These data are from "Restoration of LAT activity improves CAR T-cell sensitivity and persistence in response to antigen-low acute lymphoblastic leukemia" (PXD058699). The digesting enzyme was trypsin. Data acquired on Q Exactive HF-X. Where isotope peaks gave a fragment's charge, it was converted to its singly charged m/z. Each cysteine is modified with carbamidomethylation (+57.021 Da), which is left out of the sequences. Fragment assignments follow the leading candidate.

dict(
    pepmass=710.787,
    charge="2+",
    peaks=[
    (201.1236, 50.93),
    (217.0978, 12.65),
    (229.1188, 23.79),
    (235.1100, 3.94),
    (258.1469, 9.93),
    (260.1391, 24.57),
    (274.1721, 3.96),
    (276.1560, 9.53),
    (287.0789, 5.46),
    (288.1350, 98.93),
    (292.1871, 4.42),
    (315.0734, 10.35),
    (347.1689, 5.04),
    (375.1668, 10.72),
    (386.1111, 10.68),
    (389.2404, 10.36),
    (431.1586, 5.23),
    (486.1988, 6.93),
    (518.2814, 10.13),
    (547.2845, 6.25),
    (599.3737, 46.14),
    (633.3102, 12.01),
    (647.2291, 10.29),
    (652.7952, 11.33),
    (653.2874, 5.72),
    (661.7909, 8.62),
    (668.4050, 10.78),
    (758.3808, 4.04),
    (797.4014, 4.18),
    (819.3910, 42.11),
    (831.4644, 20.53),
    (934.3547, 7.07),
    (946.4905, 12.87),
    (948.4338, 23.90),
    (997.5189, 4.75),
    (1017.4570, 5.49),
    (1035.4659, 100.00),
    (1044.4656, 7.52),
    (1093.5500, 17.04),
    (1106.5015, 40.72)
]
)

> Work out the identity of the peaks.
y8 at 1035.4659; b3-H3PO4 at 288.1350; y6 at 819.3910; y9 at 1106.5015; y7 at 948.4338; b2-H3PO4 at 217.0978; y5 at 633.3102; b4-H3PO4 at 375.1668; b3 at 386.1111; y3 at 389.2404; b2 at 315.0734; y4 at 518.2814; y2-H2O at 258.1469; y2 at 276.1560; b8-H3PO4 at 934.3547; y8-H2O at 1017.4570; a2 at 287.0789; internal EWD at 431.1586

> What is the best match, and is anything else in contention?
#1 S[Phospho]FASEWDEIEK (prob. 99%)

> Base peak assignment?
The signal at m/z 1035.4659 corresponds to y8, namely the last 8 residues (SEWDEIEK), charge 1+.